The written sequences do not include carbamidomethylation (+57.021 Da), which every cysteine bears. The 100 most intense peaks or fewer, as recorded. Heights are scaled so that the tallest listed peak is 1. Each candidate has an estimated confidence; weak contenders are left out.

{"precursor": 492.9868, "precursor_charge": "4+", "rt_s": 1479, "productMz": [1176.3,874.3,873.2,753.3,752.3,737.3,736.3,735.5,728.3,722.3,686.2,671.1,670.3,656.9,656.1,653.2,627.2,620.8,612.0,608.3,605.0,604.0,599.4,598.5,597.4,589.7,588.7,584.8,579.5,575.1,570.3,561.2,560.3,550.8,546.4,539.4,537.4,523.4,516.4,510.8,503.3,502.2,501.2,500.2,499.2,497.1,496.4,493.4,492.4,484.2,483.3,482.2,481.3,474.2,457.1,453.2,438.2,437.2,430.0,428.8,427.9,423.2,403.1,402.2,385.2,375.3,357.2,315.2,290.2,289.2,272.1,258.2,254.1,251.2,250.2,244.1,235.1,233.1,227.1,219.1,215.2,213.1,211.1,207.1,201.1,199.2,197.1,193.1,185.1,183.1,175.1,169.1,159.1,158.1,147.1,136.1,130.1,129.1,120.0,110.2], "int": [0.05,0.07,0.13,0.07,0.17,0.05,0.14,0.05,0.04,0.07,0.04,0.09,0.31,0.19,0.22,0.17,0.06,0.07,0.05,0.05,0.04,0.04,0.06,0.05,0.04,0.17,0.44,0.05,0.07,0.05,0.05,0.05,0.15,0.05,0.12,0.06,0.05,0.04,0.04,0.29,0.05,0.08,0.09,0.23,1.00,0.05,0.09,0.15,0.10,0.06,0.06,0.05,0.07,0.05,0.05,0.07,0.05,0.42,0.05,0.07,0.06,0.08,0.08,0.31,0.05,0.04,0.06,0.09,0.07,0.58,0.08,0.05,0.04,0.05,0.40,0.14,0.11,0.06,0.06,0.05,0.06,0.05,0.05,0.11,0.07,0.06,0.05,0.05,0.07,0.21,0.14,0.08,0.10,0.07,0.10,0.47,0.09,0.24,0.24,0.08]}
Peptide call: KDDDVYHFVGYMPIGGR
Probability: 99%
Other possibilities: none
PTMs: none | Molecular formula: C89H129N23O26S | Theoretical neutral mass: 1967.9200 Da | Error: -1.0 ppm | Matched intensity: 51% | Bond coverage: 12 of 16 | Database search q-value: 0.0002 | Protein: Ubiquitin carboxyl-terminal hydrolase (Uch-L5, Q9XZ61) | Residues: 156-172 | Organism: Drosophila melanogaster
Ions assigned: y1 = 175.1; y3 = 289.2; y4 = 402.2; y5 = 499.2; y5 2+ = 250.2; b2 = 244.1; b4 = 474.2; b6 = 736.3; b7 = 873.2; b7 2+ = 437.2; b8 2+ = 510.8; b9 2+ = 560.3; b10 2+ = 588.7; b11 2+ = 670.3; y1-NH3 = 158.1; y3-NH3 = 272.1; y4-NH3 = 385.2; y5-H2O = 481.3; b2-NH3 = 227.1; b4-NH3 = 457.1; immonium F = 120.0; immonium Y = 136.1; y4 isotope = 403.1; y5 isotope = 500.2; b6 isotope = 737.3; b7 isotope = 874.3

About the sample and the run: The study covers Drosophila melanogaster and Homo sapiens. Sample conditions: strain: S2. Digestion was done with trypsin. The instrument was Orbitrap Fusion. Fragment m/z values are accurate only to about 0.5.